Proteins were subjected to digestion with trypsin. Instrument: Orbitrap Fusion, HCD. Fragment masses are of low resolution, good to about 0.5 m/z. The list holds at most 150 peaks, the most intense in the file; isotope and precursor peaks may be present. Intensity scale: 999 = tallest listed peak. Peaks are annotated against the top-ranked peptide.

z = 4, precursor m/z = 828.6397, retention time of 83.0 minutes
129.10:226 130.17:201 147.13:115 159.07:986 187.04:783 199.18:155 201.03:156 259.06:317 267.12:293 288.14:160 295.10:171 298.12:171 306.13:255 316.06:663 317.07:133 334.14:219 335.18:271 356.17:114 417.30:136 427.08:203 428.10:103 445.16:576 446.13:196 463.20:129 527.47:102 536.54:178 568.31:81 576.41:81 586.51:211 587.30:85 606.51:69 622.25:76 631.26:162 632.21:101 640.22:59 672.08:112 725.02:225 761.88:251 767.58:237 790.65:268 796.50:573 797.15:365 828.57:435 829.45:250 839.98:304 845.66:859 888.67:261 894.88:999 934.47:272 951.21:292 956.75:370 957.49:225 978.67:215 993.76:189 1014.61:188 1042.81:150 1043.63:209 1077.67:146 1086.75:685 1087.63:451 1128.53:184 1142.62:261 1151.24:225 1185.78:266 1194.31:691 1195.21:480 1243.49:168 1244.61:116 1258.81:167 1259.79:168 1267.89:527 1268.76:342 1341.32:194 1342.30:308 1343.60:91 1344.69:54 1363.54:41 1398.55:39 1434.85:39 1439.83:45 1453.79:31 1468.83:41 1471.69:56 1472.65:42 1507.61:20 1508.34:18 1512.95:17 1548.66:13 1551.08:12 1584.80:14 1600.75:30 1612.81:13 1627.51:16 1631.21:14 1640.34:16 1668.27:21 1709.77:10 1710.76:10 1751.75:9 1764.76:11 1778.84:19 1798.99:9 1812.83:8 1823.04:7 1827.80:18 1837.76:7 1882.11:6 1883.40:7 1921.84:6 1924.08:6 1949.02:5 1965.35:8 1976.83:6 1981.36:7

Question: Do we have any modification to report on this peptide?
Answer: No, none.

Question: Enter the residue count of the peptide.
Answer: The peptide is 28 residues long.

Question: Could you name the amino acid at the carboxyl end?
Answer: K (lysine).

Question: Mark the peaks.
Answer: y1 = 147.13; y3 = 335.18; y4 = 463.20; y5 = 576.41; y7++ = 417.30; y8 = 934.47; y9++ = 536.54; y11 = 1243.49; y11++ = 622.25; y12++ = 672.08; y13 = 1471.69; y17++ = 978.67; y19++ = 1086.75; y19+++ = 725.02; y20+++ = 767.58; y21++ = 1194.31; y21+++ = 796.50; y22++ = 1267.89; y22+++ = 845.66; y23++ = 1341.32; y23+++ = 894.88; y24+++ = 956.75; b2 = 187.04; b3 = 316.06; b4 = 445.16; b5 = 631.26; y1-H2O = 129.10; y13-H2O = 1453.79; y19-H2O++ = 1077.67; y22-H2O++ = 1258.81; b3-H2O = 298.12; b4-H2O = 427.08; a3 = 288.14; y26+++ or y18++ = 1042.81; Imm-W = 159.07; b4 isotope = 446.13; y11 isotope = 1244.61; y13 isotope = 1472.65

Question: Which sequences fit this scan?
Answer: DAEEWFFSQSEELNKEVATHTEQIQTSK
Confidence: 0.99

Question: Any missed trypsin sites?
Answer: Yes: after K15 (1 in all).